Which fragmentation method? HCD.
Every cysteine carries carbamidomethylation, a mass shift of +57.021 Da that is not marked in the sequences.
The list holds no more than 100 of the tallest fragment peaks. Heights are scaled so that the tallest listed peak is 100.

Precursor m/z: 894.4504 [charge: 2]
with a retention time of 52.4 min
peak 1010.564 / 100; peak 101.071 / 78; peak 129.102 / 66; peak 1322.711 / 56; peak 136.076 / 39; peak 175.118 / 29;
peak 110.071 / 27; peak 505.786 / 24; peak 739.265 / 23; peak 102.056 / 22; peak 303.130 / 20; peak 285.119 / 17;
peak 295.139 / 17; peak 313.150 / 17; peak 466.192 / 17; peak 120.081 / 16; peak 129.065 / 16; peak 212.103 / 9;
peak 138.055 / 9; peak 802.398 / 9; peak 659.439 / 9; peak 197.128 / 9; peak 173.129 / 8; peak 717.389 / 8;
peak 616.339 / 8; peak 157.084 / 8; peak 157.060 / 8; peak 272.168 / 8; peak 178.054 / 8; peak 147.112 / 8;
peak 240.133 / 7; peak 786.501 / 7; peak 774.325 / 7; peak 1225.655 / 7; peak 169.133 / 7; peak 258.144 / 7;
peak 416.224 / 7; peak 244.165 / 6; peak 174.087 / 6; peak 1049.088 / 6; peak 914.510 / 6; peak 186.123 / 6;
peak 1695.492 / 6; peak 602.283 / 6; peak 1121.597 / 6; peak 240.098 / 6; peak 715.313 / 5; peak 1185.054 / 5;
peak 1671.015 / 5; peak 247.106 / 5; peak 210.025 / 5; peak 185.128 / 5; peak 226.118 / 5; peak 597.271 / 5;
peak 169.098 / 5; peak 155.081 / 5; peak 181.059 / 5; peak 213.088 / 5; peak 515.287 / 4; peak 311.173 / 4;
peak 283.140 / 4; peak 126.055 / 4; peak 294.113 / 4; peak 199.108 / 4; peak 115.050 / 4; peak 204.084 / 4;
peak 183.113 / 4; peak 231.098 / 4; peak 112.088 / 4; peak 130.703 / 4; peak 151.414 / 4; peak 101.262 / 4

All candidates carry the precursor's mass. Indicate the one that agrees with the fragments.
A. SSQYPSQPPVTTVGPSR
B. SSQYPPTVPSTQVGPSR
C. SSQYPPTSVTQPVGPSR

Answer: A

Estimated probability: 99%
Fragment matches:
- imm. Q, 101.071
- imm. R-17, 112.088
- imm. Y, 136.076
- b2-18, 157.060
- y1, 175.118
- TVG-18 internal, 240.133
- TVG internal, 258.144
- b3-18, 285.119
- PSQ-18 internal, 295.139
- b3, 303.130
- PSQ internal, 313.150
- y4, 416.224
- b4, 466.192
- y10^2, 505.786
- y5, 515.287
- y6, 616.339
- y7, 717.389
- y10, 1010.564
- y11-17, 1121.597
- y12, 1225.655
- y13, 1322.711